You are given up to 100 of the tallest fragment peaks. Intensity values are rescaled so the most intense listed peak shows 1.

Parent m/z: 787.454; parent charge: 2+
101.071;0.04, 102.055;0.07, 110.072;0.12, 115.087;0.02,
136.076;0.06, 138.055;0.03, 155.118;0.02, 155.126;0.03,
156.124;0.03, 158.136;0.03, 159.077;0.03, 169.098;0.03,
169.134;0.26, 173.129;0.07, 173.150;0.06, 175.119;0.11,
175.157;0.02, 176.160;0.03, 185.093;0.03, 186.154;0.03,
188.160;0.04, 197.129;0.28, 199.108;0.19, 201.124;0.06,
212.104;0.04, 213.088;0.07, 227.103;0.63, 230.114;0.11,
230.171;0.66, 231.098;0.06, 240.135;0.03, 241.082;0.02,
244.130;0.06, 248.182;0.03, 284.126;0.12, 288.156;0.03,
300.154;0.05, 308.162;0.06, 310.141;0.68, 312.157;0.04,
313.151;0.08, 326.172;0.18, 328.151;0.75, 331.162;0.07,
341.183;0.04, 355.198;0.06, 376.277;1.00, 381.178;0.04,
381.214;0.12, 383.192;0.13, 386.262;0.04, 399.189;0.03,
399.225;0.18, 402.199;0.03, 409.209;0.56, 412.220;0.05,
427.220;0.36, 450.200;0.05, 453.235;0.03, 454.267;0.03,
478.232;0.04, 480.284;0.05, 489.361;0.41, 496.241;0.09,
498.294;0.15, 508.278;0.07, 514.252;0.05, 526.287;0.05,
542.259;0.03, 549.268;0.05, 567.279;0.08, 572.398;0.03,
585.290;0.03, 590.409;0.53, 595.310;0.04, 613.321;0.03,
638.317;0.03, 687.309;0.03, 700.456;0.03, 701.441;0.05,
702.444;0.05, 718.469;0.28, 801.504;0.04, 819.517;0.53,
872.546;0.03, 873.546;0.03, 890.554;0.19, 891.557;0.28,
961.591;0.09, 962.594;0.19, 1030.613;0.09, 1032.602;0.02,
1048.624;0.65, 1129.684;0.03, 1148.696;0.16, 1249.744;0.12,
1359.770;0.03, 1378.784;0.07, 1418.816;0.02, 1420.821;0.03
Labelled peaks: 376.28: y1 +K[+229.1629], 489.36: y2 +I, 590.41: y3 +T, 718.47: y4 +Q, 819.52: y5 +T, 890.55: y6 +A, 961.59: y7 +A, 1048.62: y8 +S, 197.13: b2 +VP, 326.17: b3 +E, 427.22: b4 +T, 526.29: b5 +V, 613.32: b6 +S, 572.40: y3-H2O, 700.46: y4-H2O, 701.44: y4-NH3, 801.50: y5-H2O, 872.55: y6-H2O, 1030.61: y8-H2O, 1129.68: y9-H2O, 1359.77: y11-H2O, 308.16: b3-H2O, 409.21: b4-H2O, 508.28: b5-H2O, 595.31: b6-H2O, 169.13: a2, 399.23: a4, 498.29: a5, 159.08: internal SA, 173.13: internal TV-CO, 199.11: internal PE-CO, 201.12: internal TV, 212.10: internal TQ-H2O, 213.09: internal ET-H2O, 227.10: internal PE, 230.11: internal TQ, 231.10: internal ET, 244.13: internal AAT, 288.16: internal TVS, 310.14: internal PET-H2O, 313.15: internal TQT-H2O, 328.15: internal PET, 331.16: internal TQT, 402.20: internal ATQT, 514.25: internal PETVS, 585.29: internal PETVSA, 101.07: imm Q, 102.06: imm E, 230.17: tag ion
Peptide call: VPETVSAATQTIK[+229.1629]
Chance of being right: 99%
PTMs: a TMT 6/10/11-plex tag on K13
Calculated mass: 1572.8926 Da
Share of listed intensity explained: 77%
Bonds covered: 11 of 12
Precursor neutral mass: 1572.893 Da
Order taken from the database: V1-P2

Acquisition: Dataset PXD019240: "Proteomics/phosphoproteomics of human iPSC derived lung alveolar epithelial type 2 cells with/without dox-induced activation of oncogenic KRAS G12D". Biological source: Homo sapiens. Recorded for this sample: strain: iPSC line with NKX2-1 GFP and SFTPC tdTomato reporters; material: iPSC-derived alveolar epithelial type 2 cells; genotype: doxycycline-inducible KRAS G12D in AAVS1; extract: whole proteome; tmt mix: doxycycline vs vehicle. The proteins were cleaved with trypsin. Spectrometer: Q Exactive HF-X. Multiply charged fragments may be listed at their singly charged m/z, since the data were charge-deconvoluted.